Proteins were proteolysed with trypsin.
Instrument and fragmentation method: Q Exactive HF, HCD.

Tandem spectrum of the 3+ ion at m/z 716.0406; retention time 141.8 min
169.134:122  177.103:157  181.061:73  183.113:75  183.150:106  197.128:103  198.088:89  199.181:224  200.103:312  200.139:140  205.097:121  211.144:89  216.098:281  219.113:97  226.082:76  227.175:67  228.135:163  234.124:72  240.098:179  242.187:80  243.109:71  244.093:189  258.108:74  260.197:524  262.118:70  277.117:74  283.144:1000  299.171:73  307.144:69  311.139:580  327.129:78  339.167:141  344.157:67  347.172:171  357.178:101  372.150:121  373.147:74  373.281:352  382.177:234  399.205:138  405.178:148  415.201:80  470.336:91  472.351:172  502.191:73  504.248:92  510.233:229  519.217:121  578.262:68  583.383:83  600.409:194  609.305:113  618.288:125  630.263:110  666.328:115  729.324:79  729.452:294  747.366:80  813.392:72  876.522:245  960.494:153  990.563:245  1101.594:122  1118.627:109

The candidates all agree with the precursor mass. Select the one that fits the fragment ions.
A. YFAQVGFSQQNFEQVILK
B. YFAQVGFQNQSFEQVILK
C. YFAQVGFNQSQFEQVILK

Answer A: YFAQVGFSQQNFEQVILK. Matching b and y ions: 14 for A, 12 for B and 12 for C.

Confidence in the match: high
Ions assigned: 283.144 -> a2, 311.139 -> b2, 260.197 -> y2, 373.281 -> y3, 200.103 -> int AQ, 729.452 -> y6, 216.098 -> int SQ, 990.563 -> y8, 876.522 -> y7, 382.177 -> b3, 510.233 -> b4, 199.181 -> int IL-CO, 600.409 -> y5, 240.098 -> int EQ-H2O, 472.351 -> y4, 347.172 -> int FAQ, 228.135 -> int QV, 177.103 -> int GF-CO, 405.178 -> int FEQ, 339.167 -> int EQV-H2O, 200.139 -> int QV-CO, 1101.594 -> y9-NH3, 519.217 -> int QNFE, 205.097 -> int GF, 666.328 -> b6, 609.305 -> b5, 1118.627 -> y9, 357.178 -> int EQV, 219.113 -> int FA, 504.248 -> int FEQV, 198.088 -> int SQ-H2O, 583.383 -> y5-NH3, 242.187 -> y2-H2O, 277.117 -> int FE, 258.108 -> int EQ, 299.171 -> int AQV, 234.124 -> int NF-CO, 813.392 -> b7, 243.109 -> int QN, 262.118 -> int NF, 227.175 -> int IL, 344.157 -> int SQQ